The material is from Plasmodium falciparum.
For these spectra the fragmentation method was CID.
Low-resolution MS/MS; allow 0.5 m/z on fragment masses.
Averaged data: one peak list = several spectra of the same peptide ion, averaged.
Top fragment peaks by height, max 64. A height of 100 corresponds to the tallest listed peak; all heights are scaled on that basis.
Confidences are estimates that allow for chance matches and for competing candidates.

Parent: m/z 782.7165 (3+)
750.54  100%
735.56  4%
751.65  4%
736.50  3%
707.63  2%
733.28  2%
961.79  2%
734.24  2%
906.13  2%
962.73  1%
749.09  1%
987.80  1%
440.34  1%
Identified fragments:
961.79  y17(2+)
440.34  b4-98
733.28  b6-17
750.54  precursor-98(3+)
Best candidate: TRS[Phospho]LPDRTPFHTSLHQGTSK (confidence 15%); or T[Phospho]RSLPDRTPFHTSLHQGTSK (confidence 10%); or TRSLPDRTPFHTSLHQGTS[Phospho]K (confidence 10%); or TRSLPDRT[Phospho]PFHTSLHQGTSK (confidence 10%)